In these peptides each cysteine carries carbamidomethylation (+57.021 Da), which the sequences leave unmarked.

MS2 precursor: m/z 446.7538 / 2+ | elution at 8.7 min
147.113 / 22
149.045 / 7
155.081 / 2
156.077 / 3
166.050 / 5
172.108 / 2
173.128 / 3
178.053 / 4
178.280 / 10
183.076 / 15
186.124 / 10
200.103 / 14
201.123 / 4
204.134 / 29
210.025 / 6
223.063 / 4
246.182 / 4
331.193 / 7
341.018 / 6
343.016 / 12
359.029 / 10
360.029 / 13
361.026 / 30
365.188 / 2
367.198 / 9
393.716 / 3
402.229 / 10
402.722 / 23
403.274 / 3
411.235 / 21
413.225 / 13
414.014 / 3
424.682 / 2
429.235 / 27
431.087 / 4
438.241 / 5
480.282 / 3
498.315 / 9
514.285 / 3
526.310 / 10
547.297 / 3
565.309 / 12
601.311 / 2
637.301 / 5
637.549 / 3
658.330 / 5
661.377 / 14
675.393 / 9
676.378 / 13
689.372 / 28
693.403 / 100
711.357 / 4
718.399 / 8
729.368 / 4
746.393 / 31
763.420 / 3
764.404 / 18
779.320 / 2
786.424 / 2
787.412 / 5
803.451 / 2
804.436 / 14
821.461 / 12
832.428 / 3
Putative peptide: AQGRIYGK
Certainty: 99%
PTMs: none; Chemical formula: C39H65N13O11; Monoisotopic mass: 891.4926 Da; Mass error: +0.4 ppm; Cleavages seen: 6 of 7; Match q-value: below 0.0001; Neutral mass: 891.493 Da
Ion assignments:
693.40,y6
746.39,b7
204.13,y2
689.37,b6
402.72,y7-NH3^2
147.11,y1
411.24,y7^2
183.08,b2-NH3
661.38,a6
200.10,b2
804.44,y7-NH3
413.23,b4
676.38,y6-NH3
821.46,y7
186.12,y2-H2O
526.31,b5
498.32,a5
367.20,y3
718.40,a7
438.24,prec-NH3^2
729.37,b7-NH3
480.28,y4
172.11,a2
365.19,b7-NH3^2

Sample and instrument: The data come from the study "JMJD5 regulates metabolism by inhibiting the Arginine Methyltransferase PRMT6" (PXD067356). The study's record names Homo sapiens and Mus musculus. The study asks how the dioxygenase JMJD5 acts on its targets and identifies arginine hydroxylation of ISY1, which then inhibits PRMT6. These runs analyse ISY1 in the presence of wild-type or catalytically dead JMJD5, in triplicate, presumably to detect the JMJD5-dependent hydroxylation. Experimental condition: genotype: JMJD5 wild type. The protein sample was treated with trypsin for digestion. How were the spectra acquired? On Orbitrap Fusion Lumos, using HCD.